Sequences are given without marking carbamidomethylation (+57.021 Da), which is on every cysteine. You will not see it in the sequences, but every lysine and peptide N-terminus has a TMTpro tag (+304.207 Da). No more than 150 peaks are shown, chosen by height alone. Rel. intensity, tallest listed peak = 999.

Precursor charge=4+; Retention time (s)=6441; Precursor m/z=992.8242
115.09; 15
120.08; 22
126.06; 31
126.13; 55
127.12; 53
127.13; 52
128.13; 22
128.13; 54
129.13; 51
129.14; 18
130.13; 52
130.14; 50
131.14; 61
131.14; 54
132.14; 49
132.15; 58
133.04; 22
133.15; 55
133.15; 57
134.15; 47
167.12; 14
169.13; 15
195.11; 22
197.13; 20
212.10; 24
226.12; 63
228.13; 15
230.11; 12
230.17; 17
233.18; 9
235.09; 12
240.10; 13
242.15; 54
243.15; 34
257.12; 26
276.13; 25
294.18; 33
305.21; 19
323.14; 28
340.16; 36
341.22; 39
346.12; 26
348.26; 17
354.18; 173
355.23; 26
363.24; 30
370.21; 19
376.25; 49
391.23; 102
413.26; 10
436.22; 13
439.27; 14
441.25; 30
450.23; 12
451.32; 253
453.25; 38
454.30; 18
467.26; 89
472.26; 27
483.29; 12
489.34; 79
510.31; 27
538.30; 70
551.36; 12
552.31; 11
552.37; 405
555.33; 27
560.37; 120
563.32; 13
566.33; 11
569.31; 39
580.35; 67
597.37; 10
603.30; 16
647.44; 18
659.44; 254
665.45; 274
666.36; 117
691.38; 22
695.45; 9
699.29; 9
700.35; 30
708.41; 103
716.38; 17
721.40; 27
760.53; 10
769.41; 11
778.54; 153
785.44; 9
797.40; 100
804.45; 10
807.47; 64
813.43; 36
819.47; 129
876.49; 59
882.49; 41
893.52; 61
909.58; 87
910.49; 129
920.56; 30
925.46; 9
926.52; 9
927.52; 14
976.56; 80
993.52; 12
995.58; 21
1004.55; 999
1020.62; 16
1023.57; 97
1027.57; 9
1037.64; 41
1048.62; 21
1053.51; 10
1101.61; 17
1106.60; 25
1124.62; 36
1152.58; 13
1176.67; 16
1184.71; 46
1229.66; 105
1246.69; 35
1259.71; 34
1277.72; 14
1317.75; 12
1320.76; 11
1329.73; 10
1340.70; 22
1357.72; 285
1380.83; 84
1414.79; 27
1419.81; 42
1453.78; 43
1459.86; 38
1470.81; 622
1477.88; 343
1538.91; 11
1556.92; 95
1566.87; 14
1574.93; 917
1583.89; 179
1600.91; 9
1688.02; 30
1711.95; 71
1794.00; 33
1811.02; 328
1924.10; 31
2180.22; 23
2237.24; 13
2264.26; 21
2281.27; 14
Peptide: AIAVCGQPQQLLQVLQQTLPPPVFQMLLTK
Confidence in the match: 99%
Modified residues: only the fixed ones; Elemental formula: C169[13C]14H305N41[15N]4O47S2; Calculated mass: 3967.2652 Da; Matched intensity: 85%; Bonds covered: 27 of 29; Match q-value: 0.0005; Protein's organism: Rattus norvegicus; Cleavage: one end was not made by the enzyme
Assigned peaks:
* 451.32 = y1
* 552.37 = y2
* 665.45 = y3
* 778.54 = y4
* 909.58 = y5
* 1037.64 = y6
* 1184.71 = y7
* 1380.83 = y9
* 1477.88 = y10
* 1574.93 = y11
* 1688.02 = y12
* 376.25 = b1
* 489.34 = b2
* 560.37 = b3
* 659.44 = b4
* 819.47 = b5
* 876.49 = b6
* 1004.55 = b7
* 1101.61 = b8
* 1229.66 = b9
* 1357.72 = b10
* 1470.81 = b11
* 1583.89 = b12
* 1711.95 = b13
* 1811.02 = b14
* 1924.10 = b15
* 2180.22 = b17
* 2281.27 = b18
* 647.44 = y3-H2O
* 760.53 = y4-H2O
* 1020.62 = y6-NH3
* 1459.86 = y10-H2O
* 1556.92 = y11-H2O
* 1340.70 = b10-NH3
* 1453.78 = b11-NH3
* 1566.87 = b12-NH3
* 1794.00 = b14-NH3
* 2264.26 = b18-NH3
* 348.26 = a1
* 976.56 = a7
* 1329.73 = a10
* 167.12 = internal-PP-CO
* 169.13 = internal-PV-CO
* 195.11 = internal-PP
* 197.13 = internal-PV
* 212.10 = internal-QT-H2O
* 226.12 = internal-QP
* 228.13 = internal-QV
* 230.11 = internal-QT
* 242.15 = internal-QL
* 257.12 = internal-QQ
* 276.13 = internal-FQ
* 294.18 = internal-PPV
* 341.22 = internal-LQV
* 346.12 = internal-CGQ
* 354.18 = internal-QPQ
* 355.23 = internal-QLL
* 370.21 = internal-QQL
* 391.23 = internal-PPPV
* 441.25 = internal-PPVF
* 454.30 = internal-LLQV
* 467.26 = internal-PQQL
* 472.26 = internal-PVFQ
* 483.29 = internal-QQLL
* 538.30 = internal-PPPVF
* 569.31 = internal-PPVFQ
* 580.35 = internal-PQQLL
* 603.30 = internal-PVFQM
* 666.36 = internal-PPPVFQ
* 700.35 = internal-PPVFQM
* 708.41 = internal-PQQLLQ
* 716.38 = internal-PVFQML
* 120.08 = imm. F
* 133.04 = imm. C(cam)
* 305.21 = whole tag
* 126.13 = reporter
* 127.12 = reporter
* 127.13 = reporter
* 128.13 = reporter
* 128.13 = reporter
* 129.13 = reporter
* 129.14 = reporter
* 130.13 = reporter
* 130.14 = reporter
* 131.14 = reporter
* 131.14 = reporter
* 132.14 = reporter
* 132.15 = reporter
* 133.15 = reporter
* 133.15 = reporter
* 134.15 = reporter

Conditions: The sample was taken from Rattus norvegicus. The sample: material: hippocampus; time: young adult (8 weeks old at start); tmt mix: ethanol gavage and water gavage rats; fraction: 11. For digestion, trypsin was used. The instrument was Q Exactive HF.